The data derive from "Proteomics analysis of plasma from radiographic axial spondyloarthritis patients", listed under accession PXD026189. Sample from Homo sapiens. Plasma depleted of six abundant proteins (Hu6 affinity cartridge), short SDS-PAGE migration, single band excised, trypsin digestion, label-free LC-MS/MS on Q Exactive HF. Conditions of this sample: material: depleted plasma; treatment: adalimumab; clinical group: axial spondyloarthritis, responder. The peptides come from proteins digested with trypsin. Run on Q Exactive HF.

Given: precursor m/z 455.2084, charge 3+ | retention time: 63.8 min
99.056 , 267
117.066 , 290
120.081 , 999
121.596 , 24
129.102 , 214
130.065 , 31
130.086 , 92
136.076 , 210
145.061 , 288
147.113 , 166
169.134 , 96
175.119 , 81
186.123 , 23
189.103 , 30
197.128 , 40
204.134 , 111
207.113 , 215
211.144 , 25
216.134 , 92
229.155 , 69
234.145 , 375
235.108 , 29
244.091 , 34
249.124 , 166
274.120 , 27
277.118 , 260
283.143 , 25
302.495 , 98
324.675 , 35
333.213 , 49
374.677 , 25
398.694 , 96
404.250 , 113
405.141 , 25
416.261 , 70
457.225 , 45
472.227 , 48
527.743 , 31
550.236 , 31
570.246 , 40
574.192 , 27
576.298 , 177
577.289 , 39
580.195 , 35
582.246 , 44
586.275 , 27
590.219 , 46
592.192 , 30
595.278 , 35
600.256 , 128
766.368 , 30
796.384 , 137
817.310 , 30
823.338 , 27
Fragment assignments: 147.11 is y1 | 234.15 is y2 | 333.21 is y3 | 404.25 is y4 | 600.26 is y6 | 796.38 is y8 | 398.69 is y8^2 | 472.23 is y9^2 | 145.06 is b2 | 129.10 is y1-H2O | 130.09 is y1-NH3 | 216.13 is y2-H2O | 582.25 is y6-H2O | 527.74 is y10-H2O^2 | 274.12 is b3-H2O | 117.07 is a2 | 169.13 is internal PV-CO | 197.13 is internal PV | 207.11 is internal SF-CO | 235.11 is internal SF | 249.12 is internal FE-CO | 277.12 is internal FE | 120.08 is imm(F)
Proposed sequence: GSFEFPVGDAVSK and an aluminium ion in place of three protons (+23.958 Da), position not fixed by the fragments (90%)